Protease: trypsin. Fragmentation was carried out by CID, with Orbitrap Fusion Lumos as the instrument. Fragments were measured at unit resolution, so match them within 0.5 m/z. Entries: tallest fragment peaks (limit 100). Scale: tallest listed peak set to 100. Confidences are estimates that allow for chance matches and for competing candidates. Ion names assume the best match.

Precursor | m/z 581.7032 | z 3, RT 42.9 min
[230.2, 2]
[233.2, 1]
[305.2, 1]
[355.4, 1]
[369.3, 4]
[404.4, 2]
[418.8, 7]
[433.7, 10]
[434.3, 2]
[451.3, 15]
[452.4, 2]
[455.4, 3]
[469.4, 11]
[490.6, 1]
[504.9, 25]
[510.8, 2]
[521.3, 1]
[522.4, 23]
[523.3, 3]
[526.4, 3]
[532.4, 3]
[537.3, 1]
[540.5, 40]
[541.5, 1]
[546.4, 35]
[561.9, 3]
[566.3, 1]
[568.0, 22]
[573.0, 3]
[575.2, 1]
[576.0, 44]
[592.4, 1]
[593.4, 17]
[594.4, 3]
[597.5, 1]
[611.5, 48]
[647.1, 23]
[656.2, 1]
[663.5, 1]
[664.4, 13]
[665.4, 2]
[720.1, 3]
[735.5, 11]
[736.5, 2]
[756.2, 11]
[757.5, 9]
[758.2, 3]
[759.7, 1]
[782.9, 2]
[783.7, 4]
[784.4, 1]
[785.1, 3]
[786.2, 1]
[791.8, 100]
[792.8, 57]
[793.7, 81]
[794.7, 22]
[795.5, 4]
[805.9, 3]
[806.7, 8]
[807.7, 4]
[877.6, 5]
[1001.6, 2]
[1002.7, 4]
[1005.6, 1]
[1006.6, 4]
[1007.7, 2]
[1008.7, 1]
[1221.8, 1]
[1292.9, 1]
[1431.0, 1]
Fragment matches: y1 = 451.3, y2 = 522.4, y3 = 593.4, y4 = 664.4, y5 = 735.5, y6 = 806.7, y7 = 877.6, y8 = 1006.6, b1^2 = 369.3, b2^2 = 433.7, b3^2 = 469.4, b4^2 = 504.9, b5^2 = 540.5, b7 = 1221.8, b7^2 = 611.5, b8 = 1292.9, b8^2 = 647.1, y1 M+1 = 452.4, y2 M+1 = 523.3, y3 M+1 = 594.4, y4 M+1 = 665.4, y5 M+1 = 736.5, y6 M+1 = 807.7, y8 M+1 = 1007.7
Interpretation: (tmtpro)-K(tmtpro)EAAAAAAK(tmtpro) - fairly high
Calculated monoisotopic mass: 1742.0872 Da
Precursor mass error: +0.3 ppm
Explained intensity: 37%
Backbone bonds with an ion: 8 of 8